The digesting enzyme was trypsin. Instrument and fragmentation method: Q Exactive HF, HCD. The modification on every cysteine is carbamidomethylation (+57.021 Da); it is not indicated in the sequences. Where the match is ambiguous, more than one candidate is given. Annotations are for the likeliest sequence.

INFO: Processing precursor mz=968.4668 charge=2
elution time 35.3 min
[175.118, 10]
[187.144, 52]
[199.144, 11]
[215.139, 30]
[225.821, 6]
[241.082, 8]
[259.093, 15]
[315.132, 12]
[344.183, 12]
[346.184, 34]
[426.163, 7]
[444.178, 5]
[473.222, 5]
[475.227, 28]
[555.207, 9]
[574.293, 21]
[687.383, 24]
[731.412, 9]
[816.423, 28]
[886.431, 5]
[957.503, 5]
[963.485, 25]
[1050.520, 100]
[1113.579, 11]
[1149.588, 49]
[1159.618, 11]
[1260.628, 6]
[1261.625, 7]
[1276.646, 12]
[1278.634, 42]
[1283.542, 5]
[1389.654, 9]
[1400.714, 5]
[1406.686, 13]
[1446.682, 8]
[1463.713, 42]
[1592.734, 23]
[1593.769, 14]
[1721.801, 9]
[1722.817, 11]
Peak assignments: 175.118 = y_1, 346.184 = y_3, 475.227 = y_4, 574.293 = y_5, 687.383 = y_6, 816.423 = y_7, 963.485 = y_8, 1050.520 = y_9, 1149.588 = y_10, 1278.634 = y_11, 1406.686 = y_12, 1463.713 = y_13, 1592.734 = y_14, 1721.801 = y_15, 215.139 = b_2, 344.183 = b_3, 473.222 = b_4, 886.431 = b_8, 1260.628 = y_11-H2O, 1261.625 = y_11-NH3, 1389.654 = y_12-NH3, 1446.682 = y_13-NH3, 187.144 = a_2, 241.082 = internal-EE-H2O, 259.093 = internal-EE, 315.132 = internal-EGQ, 1722.817 = y_15 isotope
Candidates: {"TLEEGQEVSFEIVEGNR": "confident"}
Elemental formula: C82H130N22O32
Monoisotopic mass: 1934.9222 Da
Error: -1.6 ppm
Intensity explained: 85%
Bonds covered: 14 of 16
Neutral mass: 1934.919 Da
Order not shown by the fragments: T1-L2, G15-N16